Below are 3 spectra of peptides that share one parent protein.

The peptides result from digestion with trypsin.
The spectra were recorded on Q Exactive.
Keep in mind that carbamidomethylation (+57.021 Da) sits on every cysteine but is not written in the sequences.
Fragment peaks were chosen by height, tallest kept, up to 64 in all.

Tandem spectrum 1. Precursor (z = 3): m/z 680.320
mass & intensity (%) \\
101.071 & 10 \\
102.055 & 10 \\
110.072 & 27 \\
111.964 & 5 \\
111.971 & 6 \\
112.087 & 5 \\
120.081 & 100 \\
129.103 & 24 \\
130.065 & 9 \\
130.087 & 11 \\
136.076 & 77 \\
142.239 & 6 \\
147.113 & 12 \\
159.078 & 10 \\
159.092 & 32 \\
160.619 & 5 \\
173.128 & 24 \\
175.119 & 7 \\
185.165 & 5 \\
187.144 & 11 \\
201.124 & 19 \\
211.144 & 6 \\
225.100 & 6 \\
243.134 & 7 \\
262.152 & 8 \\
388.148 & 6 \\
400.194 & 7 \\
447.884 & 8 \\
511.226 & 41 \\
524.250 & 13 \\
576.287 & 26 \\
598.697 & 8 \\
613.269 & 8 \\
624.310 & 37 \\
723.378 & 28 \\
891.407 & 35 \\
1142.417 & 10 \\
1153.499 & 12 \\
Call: HSSAQIVYFDWEGWASR
Confidence in the match: confident
Fragment annotation: 175.119 y1, 262.152 y2, 576.287 y5, 891.407 y7, 1153.499 y9, 225.100 b2, 511.226 b5, 624.310 b6, 723.378 b7, 159.078 int SA, 101.071 immonium Q, 102.055 immonium E, 110.072 immonium H, 112.087 immonium R-NH3, 120.081 immonium F, 136.076 immonium Y, 159.092 immonium W

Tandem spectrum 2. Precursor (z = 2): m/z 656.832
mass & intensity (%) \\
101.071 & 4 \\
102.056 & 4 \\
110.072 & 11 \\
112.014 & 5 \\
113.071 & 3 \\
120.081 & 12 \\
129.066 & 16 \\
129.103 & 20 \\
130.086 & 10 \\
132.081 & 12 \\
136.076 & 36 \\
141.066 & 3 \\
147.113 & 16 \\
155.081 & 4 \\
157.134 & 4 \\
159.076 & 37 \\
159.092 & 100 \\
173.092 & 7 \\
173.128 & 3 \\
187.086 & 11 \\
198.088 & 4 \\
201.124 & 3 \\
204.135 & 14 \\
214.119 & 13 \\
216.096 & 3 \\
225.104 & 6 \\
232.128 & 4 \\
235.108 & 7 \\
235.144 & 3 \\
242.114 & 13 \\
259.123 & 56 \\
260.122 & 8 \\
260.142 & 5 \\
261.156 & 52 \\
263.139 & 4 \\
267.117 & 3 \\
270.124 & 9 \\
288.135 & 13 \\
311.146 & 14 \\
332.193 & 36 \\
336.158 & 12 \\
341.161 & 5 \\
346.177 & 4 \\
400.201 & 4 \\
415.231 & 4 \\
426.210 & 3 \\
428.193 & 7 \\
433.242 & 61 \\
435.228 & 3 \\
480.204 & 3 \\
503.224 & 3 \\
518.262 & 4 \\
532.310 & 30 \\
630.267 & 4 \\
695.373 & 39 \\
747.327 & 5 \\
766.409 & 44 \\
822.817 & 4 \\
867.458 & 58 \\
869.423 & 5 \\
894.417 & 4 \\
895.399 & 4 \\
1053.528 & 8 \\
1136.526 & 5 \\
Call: TGTWTAYVTAGGK
Confidence in the match: confident
Fragment annotation: 147.113 y1, 204.135 y2, 261.156 y3, 332.193 y4, 433.242 y5, 532.310 y6, 695.373 y7, 766.409 y8, 867.458 y9, 1053.528 y10, 159.076 b2, 260.122 b3, 129.103 y1-H2O, 130.086 y1-NH3, 415.231 y5-H2O, 518.262 y10-H2O(2+), 141.066 b2-H2O, 242.114 b3-H2O, 428.193 b4-H2O, 232.128 a3, 101.071 int AG-CO, 129.066 int AG, 155.081 int TA-H2O, 173.092 int TA, 173.128 int VT-CO, 201.124 int VT, 235.108 int AY, 235.144 int YV-CO, 260.142 int TW-CO, 263.139 int YV, 270.124 int TW-H2O, 288.135 int TW, 336.158 int TAY, 435.228 int TAYV, 136.076 immonium Y, 159.092 immonium W

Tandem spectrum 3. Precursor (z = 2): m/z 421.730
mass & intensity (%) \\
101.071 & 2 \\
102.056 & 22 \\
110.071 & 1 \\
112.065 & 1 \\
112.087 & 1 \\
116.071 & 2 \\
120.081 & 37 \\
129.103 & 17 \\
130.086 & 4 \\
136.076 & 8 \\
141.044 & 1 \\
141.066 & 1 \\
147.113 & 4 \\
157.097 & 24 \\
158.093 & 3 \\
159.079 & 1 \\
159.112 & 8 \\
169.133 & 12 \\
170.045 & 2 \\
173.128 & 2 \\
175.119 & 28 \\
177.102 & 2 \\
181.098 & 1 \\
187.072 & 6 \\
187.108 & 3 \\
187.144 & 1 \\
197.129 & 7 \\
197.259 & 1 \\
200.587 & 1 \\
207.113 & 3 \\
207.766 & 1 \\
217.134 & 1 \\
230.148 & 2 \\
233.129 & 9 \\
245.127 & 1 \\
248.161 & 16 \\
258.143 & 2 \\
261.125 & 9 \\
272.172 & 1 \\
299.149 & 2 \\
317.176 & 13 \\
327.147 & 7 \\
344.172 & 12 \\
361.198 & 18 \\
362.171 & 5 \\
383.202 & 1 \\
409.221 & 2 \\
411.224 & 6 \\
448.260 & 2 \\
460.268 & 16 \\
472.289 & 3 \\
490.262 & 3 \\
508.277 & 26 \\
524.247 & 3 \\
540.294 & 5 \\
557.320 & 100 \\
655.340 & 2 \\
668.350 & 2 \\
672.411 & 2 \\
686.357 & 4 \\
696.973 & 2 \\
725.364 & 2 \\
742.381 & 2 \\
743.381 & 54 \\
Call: VGEPVWR
Confidence in the match: confident
Fragment annotation: 175.119 y1, 361.198 y2, 460.268 y3, 557.320 y4, 686.357 y5, 743.381 y6, 157.097 b2, 158.093 y1-NH3, 344.172 y2-NH3, 540.294 y4-NH3, 129.103 a2, 258.143 a3, 169.133 int PV-CO, 187.072 int GE, 197.129 int PV, 102.056 immonium E, 112.087 immonium R-NH3

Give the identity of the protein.
Alpha-2-macroglobulin domain-containing protein (TPE_2584, S6A540, Treponema pedis).